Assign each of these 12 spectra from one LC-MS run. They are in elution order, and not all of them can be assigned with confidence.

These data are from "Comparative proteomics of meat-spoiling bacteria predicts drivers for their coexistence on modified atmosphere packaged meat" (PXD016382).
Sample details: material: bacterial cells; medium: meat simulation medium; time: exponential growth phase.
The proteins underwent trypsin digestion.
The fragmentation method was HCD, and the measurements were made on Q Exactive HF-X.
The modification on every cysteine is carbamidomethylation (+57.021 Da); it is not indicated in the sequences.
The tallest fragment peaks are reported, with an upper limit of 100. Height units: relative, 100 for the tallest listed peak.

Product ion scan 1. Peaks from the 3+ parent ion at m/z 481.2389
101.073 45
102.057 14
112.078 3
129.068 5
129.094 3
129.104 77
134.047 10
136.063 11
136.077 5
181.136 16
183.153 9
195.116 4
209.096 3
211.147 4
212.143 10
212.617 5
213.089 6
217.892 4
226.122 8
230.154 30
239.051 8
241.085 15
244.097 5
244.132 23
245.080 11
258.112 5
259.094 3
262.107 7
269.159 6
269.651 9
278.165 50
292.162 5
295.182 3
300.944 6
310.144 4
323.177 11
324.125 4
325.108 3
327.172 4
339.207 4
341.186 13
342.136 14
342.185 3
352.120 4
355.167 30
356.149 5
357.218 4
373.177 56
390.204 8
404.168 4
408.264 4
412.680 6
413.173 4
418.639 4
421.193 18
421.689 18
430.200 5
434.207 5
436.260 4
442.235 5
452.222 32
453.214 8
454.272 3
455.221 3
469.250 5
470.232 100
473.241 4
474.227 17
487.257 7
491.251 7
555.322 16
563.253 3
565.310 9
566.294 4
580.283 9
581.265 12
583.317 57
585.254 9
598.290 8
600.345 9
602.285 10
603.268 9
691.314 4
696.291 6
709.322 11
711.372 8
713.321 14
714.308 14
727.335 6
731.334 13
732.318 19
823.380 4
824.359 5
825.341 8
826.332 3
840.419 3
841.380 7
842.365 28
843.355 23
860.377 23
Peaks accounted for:
y1 134.047
y2 262.107
y3 390.204
y4 491.251
y5 602.285
y6 731.334
y7++ 430.200
b2 244.132
b3 373.177
b4 470.232
b5 583.317
b5++ 292.162
b6 711.372
b7 840.419
y2-H2O 244.097
y2-NH3 245.080
y4-H2O 473.241
y4-NH3 474.227
y5-NH3 585.254
y6-H2O 713.321
y6-NH3 714.308
y7-H2O 841.380
y7-NH3 842.365
y7-H2O++ 421.193
y7-NH3++ 421.689
b2-H2O 226.122
b3-H2O 355.167
b3-NH3 356.149
b4-H2O 452.222
b5-H2O 565.310
b5-NH3 566.294
a4 442.235
a5 555.322
int. PI-CO 183.153
int. PI 211.147
int. TK-H2O 212.143
int. E[Dehydrated]T 213.089
int. TK 230.154
int. EE[Dehydrated] 241.085
int. QE 258.112
int. E[Dehydrated]TK-H2O 323.177
int. DEP-H2O 324.125
int. PIQ 339.207
int. E[Dehydrated]TK 341.186
int. DEP 342.136
int. DEPI 455.221
int. E[Dehydrated]TKQ 469.250
imm(Q) 101.073
imm(E) 102.057
Best candidate: KDEPIQEE[Dehydrated]TKQD (medium); or KDEPIQE[Dehydrated]ETKQD (very low); or KDEPIQEET[Dehydrated]KQD (very low)
These differ only in where the modification sits.
Observed mass: 1440.695 Da

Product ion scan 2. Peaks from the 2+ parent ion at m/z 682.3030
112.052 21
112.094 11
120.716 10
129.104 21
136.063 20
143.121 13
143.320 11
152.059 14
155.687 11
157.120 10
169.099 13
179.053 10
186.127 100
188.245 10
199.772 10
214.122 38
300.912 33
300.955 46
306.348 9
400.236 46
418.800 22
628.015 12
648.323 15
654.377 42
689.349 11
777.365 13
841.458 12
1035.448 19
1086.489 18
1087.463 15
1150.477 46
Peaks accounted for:
y4 400.236
y6 648.323
y7 777.365
y9 1035.448
y10 1150.477
b2 214.122
y10-CH4SO 1086.489
a2 186.127
Best candidate: NVDEEETM[Oxidation]PGAR (fairly high)
Calculated monoisotopic mass: 1362.5722 Da; Precursor error: +14.1 ppm; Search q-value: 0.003; Observed mass: 1362.591 Da; Order not fixed by the main ion series: N1-V2, T7-M8, P9-R12

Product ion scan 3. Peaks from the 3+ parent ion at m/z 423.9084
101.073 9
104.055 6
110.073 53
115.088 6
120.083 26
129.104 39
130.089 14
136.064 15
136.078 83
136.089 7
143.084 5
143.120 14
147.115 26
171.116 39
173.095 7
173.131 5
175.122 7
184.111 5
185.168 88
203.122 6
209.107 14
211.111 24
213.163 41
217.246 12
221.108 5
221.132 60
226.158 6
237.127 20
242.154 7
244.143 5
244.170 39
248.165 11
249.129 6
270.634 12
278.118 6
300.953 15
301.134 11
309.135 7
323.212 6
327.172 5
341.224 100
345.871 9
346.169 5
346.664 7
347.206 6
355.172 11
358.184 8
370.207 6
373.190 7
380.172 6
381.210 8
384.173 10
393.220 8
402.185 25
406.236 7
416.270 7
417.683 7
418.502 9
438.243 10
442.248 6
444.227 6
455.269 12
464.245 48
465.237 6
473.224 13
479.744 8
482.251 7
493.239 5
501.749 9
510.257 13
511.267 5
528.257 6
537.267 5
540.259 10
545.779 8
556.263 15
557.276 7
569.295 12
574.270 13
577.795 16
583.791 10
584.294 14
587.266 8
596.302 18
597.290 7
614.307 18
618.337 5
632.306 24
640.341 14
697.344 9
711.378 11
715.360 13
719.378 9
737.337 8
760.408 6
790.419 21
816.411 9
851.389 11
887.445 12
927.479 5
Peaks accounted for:
y1 175.122
y3 347.206
y5 557.276
y6 614.307
y7 715.360
y7++ 358.184
y8 816.411
y9 887.445
y9++ 444.227
y10++ 479.744
b2 213.163
y4-H2O 482.251
y5-NH3 540.259
y5-NH3++ 270.634
y6-H2O 596.302
y6-NH3 597.290
y7-H2O 697.344
a2 185.168
int. VAA 242.154
imm(H) 110.073
Best candidate: VIVAATTGGH[Oxidation]TAR (medium)
Observed mass: 1268.703 Da

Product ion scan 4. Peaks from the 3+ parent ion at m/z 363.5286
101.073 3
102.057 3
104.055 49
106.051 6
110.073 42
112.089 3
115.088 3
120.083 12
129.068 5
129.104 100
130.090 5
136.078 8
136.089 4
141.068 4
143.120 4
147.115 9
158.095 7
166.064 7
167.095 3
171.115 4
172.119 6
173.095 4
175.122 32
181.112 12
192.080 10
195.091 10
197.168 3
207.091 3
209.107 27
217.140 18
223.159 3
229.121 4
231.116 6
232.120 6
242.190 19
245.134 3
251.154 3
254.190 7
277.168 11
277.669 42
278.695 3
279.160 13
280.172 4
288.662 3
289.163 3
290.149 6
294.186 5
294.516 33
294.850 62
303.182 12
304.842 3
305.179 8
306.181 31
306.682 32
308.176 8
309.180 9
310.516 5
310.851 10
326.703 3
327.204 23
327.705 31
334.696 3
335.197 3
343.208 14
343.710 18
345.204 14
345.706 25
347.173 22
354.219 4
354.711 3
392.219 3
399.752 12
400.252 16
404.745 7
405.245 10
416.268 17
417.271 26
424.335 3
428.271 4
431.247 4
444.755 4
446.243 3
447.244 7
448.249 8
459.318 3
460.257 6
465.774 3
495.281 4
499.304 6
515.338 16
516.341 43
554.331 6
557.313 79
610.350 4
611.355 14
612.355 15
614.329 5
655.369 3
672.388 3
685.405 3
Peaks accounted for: -
Best candidate: no confident match
Observed mass: 1087.564 Da

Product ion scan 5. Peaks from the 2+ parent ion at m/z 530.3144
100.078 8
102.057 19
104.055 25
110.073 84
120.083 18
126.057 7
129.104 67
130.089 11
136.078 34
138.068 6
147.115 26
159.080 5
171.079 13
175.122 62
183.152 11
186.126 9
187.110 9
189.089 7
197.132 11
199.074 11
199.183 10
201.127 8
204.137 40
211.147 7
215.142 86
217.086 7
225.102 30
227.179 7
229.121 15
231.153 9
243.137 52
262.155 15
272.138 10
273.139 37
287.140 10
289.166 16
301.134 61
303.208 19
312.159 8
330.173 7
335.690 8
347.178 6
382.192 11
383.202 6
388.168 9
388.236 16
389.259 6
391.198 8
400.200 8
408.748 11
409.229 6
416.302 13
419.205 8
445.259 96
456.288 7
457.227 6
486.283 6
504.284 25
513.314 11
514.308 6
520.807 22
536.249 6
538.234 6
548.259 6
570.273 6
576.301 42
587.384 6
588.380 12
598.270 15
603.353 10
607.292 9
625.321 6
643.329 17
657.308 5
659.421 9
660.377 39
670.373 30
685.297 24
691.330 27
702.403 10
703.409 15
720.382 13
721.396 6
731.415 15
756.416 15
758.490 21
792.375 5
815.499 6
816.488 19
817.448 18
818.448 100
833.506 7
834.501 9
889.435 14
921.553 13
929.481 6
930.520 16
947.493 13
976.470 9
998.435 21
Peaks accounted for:
y1 147.115
y2 204.137
y3 303.208
y6 588.380
y7 659.421
y8 758.490
y9 921.553
b2 301.134
b3 400.200
b6 643.329
b7 756.416
y1-H2O 129.104
y1-NH3 130.089
y2-H2O 186.126
y2-NH3 187.110
b3-H2O 382.192
b6-H2O 625.321
a2 273.139
p-H2O++ 520.807
imm(H) 110.073
imm(Y) 136.078
Best candidate: HYVATALVGK via the M+1 peak (high)
Calculated monoisotopic mass: 1057.5920 Da; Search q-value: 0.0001; Observed mass: 1058.614 Da (M+1 peak); Order not fixed by the main ion series: T5-A6

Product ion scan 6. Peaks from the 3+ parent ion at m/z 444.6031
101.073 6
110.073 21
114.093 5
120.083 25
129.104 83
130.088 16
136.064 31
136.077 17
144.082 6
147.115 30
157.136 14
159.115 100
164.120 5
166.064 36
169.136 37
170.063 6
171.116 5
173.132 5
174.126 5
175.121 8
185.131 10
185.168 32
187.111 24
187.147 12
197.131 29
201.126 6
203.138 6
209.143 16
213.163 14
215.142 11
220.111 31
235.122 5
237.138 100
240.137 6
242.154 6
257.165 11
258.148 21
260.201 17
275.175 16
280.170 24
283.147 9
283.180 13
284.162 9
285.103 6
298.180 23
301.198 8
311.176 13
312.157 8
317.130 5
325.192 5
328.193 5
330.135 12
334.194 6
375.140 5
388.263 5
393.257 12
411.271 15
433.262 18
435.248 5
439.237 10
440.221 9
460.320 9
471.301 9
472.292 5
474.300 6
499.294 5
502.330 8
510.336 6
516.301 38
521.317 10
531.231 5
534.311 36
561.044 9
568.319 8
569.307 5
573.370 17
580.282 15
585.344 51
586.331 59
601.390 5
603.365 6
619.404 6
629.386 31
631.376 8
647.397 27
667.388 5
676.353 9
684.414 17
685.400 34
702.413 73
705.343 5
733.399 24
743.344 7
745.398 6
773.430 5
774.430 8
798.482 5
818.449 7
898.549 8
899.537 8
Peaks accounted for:
y1 147.115
y2 275.175
y3 388.263
y5 586.331
y6 685.400
y7 798.482
y8 899.537
b2 237.138
b3 334.194
b4 433.262
b5 534.311
b6 647.397
y1-H2O 129.104
y1-NH3 130.088
y2-H2O 257.165
y2-NH3 258.148
y4-H2O 471.301
y5-H2O 568.319
y6-H2O 667.388
b5-H2O 516.301
b6-H2O 629.386
a2 209.143
a6 619.404
int. PVT-H2O 280.170
int. PVT 298.180
int. N[Ammonia-loss]TLQ 440.221
int. PVTLV 510.336
imm(Q) 101.073
imm(H) 110.073
Best candidate: VHPVTLVN[Ammonia-loss]TLQK (medium)
Observed mass: 1330.787 Da

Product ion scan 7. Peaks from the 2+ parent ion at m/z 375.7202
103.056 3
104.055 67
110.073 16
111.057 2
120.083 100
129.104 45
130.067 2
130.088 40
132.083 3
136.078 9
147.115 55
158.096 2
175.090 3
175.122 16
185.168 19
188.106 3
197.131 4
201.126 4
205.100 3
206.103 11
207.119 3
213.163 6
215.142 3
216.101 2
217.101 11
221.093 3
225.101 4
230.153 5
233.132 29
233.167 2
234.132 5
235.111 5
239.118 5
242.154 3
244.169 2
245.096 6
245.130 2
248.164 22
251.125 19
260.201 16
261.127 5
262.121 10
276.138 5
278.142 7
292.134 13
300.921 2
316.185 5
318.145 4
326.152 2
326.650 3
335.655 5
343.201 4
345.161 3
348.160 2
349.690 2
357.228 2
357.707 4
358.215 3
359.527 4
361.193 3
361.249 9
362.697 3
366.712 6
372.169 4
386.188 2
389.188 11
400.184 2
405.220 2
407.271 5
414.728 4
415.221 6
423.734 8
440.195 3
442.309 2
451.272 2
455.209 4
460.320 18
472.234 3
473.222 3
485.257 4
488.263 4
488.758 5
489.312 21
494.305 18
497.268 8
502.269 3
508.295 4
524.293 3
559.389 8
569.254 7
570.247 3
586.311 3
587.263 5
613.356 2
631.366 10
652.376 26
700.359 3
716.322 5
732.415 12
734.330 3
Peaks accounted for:
y1 147.115
y2 248.164
y3 361.249
b3 318.145
b4 389.188
b5 502.269
y1-H2O 129.104
y1-NH3 130.088
y2-H2O 230.153
a4 361.193
p-NH3++ 366.712
int. GIA 242.154
imm(M) 104.055
Best candidate: M[Oxidation]GIALTK via the M+1 peak (low); or M[Oxidation]LGALTK via the M+1 peak (very low)
The fragments do not clearly separate these candidates.
Observed mass: 749.426 Da (M+1 peak)

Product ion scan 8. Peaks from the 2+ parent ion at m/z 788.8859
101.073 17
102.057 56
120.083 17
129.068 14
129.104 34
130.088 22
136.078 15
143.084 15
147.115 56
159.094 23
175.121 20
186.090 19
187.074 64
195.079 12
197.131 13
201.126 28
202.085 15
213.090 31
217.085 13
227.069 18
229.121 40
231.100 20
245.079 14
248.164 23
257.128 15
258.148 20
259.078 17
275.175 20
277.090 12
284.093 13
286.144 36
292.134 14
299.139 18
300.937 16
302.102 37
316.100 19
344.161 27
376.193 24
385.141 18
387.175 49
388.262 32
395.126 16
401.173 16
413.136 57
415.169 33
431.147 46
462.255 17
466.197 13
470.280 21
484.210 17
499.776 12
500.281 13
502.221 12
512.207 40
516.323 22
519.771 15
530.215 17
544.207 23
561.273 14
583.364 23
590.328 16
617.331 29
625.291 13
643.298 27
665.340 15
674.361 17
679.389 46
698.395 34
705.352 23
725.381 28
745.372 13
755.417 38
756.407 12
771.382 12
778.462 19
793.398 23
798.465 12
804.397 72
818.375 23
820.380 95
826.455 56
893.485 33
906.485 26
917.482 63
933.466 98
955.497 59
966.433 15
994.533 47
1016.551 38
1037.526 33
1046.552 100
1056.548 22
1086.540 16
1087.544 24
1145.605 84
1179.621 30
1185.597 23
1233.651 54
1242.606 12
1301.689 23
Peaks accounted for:
y1 147.115
y2 248.164
y5 590.328
y6 705.352
y7 820.380
y8 933.466
y9 1046.552
b2 245.079
b3 302.102
b4 431.147
b5 530.215
b6 643.298
y1-H2O 129.104
y1-NH3 130.088
b2-H2O 227.069
b3-H2O 284.093
b4-H2O 413.136
b5-H2O 512.207
b6-H2O 625.291
a1 102.057
a2 217.085
a5 502.221
int. GEV 286.144
int. DGEV 401.173
imm(Q) 101.073
Best candidate: EDGEVLIDDQDVTK via the M+1 peak (high)
Calculated monoisotopic mass: 1574.7312 Da; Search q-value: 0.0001; Observed mass: 1575.757 Da (M+1 peak); Order not fixed by the main ion series: E1-D2, Q10-V12

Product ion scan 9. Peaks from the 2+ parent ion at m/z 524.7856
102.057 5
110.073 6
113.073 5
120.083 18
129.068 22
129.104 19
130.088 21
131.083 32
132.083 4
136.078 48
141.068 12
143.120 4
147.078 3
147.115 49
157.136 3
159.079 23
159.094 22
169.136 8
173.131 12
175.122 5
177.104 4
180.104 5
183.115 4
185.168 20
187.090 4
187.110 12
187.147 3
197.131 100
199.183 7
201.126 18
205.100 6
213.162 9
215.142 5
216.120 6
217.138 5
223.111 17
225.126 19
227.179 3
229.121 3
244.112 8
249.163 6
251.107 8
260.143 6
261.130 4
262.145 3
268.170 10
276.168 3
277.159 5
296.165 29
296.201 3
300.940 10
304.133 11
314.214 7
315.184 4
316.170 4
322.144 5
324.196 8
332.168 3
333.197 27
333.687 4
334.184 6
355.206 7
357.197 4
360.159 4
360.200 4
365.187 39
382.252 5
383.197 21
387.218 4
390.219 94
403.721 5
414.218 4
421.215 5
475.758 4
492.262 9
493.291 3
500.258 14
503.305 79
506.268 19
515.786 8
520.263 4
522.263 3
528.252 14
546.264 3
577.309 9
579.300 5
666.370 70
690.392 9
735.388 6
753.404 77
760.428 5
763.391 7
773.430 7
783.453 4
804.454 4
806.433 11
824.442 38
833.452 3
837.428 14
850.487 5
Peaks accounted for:
y1 147.115
y2 333.197
y3 390.219
y4 503.305
y5 666.370
y5++ 333.687
y6 753.404
y7 824.442
b2 225.126
b3 296.165
b4 383.197
b5 546.264
y1-H2O 129.104
y1-NH3 130.088
y2-H2O 315.184
y2-NH3 316.170
y6-H2O 735.388
y7-H2O 806.433
y7-H2O++ 403.721
b4-H2O 365.187
b5-H2O 528.252
a2 197.131
a3 268.170
int. AS-CO 131.083
int. AS-H2O 141.068
int. AS 159.079
int. SY-CO 223.111
int. GW 244.112
int. YL-CO 249.163
int. SY 251.107
int. YL 277.159
int. ASY-H2O 304.133
int. ASY 322.144
int. LGW 357.197
int. SYLG 421.215
int. YLGW 520.263
imm(E) 102.057
imm(Y) 136.078
imm(W) 159.094
Best candidate: [Glu->pyro-Glu]-EIASYLGWK (medium)
Observed mass: 1047.557 Da

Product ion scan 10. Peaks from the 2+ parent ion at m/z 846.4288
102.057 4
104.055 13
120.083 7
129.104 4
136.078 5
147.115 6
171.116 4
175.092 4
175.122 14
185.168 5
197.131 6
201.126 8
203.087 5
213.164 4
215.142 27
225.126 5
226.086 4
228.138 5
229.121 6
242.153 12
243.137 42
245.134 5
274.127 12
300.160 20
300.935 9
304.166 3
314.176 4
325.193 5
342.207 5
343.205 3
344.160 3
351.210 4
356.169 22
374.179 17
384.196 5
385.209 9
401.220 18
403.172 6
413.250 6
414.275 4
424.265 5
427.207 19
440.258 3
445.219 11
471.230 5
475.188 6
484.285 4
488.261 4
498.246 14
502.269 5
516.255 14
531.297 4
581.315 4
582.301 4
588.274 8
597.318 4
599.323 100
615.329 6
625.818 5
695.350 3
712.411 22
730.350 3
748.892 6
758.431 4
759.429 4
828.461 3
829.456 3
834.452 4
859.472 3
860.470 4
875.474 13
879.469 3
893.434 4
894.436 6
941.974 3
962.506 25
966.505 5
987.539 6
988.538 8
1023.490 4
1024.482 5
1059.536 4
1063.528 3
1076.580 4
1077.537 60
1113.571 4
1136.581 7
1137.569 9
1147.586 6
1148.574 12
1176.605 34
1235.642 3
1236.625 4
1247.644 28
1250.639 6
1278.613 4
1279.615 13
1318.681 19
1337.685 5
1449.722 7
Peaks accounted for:
y1 175.122
y2 304.166
y3 401.220
y4 502.269
y5 599.323
y6 712.411
y7 875.474
y8 962.506
y9 1077.537
y10 1176.605
y11 1247.644
y12 1318.681
y13 1449.722
b2 243.137
b3 374.179
b4 445.219
b5 516.255
b6 615.329
b7 730.350
y3-NH3 384.196
y5-H2O 581.315
y5-NH3 582.301
b2-H2O 225.126
b3-H2O 356.169
b4-H2O 427.207
b5-H2O 498.246
b6-H2O 597.318
a1 102.057
a2 215.142
a5 488.261
int. AV 171.116
int. MA-CO 175.092
int. MA 203.087
int. AAV 242.153
int. LM 245.134
int. MAA 274.127
imm(M) 104.055
imm(Y) 136.078
Best candidate: ELMAAVDSYIPTPER (high)
Calculated monoisotopic mass: 1690.8236 Da; Precursor error: +11.5 ppm; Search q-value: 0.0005; Observed mass: 1690.843 Da; Order not fixed by the main ion series: E1-L2

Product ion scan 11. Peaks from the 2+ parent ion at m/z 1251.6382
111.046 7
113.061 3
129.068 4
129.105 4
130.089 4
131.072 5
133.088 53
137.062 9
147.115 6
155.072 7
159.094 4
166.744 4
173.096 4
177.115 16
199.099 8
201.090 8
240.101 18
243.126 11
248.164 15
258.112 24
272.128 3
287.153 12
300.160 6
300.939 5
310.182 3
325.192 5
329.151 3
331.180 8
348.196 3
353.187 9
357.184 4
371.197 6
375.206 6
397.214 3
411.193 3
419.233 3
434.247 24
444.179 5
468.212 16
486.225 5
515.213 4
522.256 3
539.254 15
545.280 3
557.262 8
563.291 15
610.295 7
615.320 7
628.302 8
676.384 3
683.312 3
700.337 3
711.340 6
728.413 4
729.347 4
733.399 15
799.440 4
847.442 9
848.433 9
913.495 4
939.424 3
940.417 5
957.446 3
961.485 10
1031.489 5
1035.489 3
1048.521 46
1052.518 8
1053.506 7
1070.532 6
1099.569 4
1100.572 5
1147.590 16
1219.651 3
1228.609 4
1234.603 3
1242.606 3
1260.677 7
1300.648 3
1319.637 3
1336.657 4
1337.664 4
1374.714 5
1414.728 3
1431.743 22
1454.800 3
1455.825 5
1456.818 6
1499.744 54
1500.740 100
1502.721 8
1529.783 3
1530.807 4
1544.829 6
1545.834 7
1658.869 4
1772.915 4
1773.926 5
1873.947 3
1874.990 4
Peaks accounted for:
y1 147.115
y2 248.164
y3 434.247
y4 563.291
y6 733.399
y7 847.442
y8 961.485
y9 1048.521
y10 1147.590
y11 1260.677
y12 1374.714
y13 1431.743
y14 1544.829
y15 1658.869
y16 1772.915
b2 258.112
b3 371.197
b4 486.225
b5 557.262
b6 628.302
b7 729.347
b9 957.446
b10 1070.532
y1-H2O 129.105
y1-NH3 130.089
y4-H2O 545.280
y9-NH3 1031.489
b2-H2O 240.101
b3-H2O 353.187
b4-H2O 468.212
b5-H2O 539.254
b6-H2O 610.295
b7-H2O 711.340
b9-H2O 939.424
b9-NH3 940.417
b10-H2O 1052.518
b10-NH3 1053.506
b13-H2O 1336.657
int. AT 173.096
int. IDA 300.160
int. QID 357.184
imm(W) 159.094
b13-H2O isotope 1337.664
y14 isotope 1545.834
y16 isotope 1773.926
Best candidate: EQIDAATNNLGNLVSNNGLEWTK via the M+1 peak (high)
Calculated monoisotopic mass: 2500.2194 Da; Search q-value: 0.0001; Observed mass: 2501.262 Da (M+1 peak); Order not fixed by the main ion series: E1-Q2, G18-L19

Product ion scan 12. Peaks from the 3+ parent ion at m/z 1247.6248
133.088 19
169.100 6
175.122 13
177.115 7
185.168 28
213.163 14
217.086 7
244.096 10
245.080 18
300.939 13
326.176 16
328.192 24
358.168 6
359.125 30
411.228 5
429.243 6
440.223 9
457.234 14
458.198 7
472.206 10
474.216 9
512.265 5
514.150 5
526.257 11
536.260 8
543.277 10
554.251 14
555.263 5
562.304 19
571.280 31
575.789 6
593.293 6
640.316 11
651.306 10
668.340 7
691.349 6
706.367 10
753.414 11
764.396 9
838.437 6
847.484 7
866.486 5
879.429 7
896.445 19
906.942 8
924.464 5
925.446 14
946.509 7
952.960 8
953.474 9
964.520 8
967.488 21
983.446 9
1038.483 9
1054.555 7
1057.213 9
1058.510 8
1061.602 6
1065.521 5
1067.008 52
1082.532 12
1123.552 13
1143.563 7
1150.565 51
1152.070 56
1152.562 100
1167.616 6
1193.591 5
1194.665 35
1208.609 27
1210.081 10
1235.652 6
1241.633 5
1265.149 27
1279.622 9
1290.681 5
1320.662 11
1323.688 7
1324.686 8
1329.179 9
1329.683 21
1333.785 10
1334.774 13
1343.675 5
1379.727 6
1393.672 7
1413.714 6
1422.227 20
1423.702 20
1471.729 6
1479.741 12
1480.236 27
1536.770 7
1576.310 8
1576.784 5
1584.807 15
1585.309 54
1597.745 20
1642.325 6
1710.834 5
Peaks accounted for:
y1 175.122
y5 562.304
y6 691.349
y8 925.446
y11 1150.565
y11++ 575.789
y12 1279.622
y12++ 640.316
y15 1597.745
y16 1710.834
y18++ 952.960
y21++ 1067.008
y22++ 1123.552
y23++ 1152.070
y24++ 1208.609
y25++ 1265.149
y26++ 1329.179
y27++ 1422.227
y28++ 1479.741
y30++ 1584.807
b2 213.163
b3 328.192
b4 457.234
b5 571.280
b6 668.340
b8 896.445
b9 1082.532
b11 1323.688
b25++ 1343.675
y26-NH3++ 1320.662
y27-NH3++ 1413.714
b5-NH3 554.251
b6-NH3 651.306
b7-NH3 764.396
b8-NH3 879.429
a2 185.168
a4 429.243
int. PLD 326.176
int. LDE 358.168
int. DEN 359.125
int. NPLD 440.223
y23++ isotope 1152.562
b11 isotope 1324.686
y26++ isotope 1329.683
y28++ isotope 1480.236
y30++ isotope 1585.309
Best candidate: VLDENPLDWQLLGIGGNGHIGFNEPGASFEGTTQR via the M+2 peak (fairly high); or VLDENPLDWQ[Deamidated]LLGIGGNGHIGFNEPGASFEGTTQR via the M+1 peak (very low)
Either deamidation, or the instrument picked a heavier isotope.
Calculated monoisotopic mass: 3737.8074 Da; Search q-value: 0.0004; Observed mass: 3739.853 Da (M+2 peak); Order not fixed by the main ion series: V1-L2, G15-N17, G18-H19, G21-N23, G26-A27, S28-F29, G31-Q34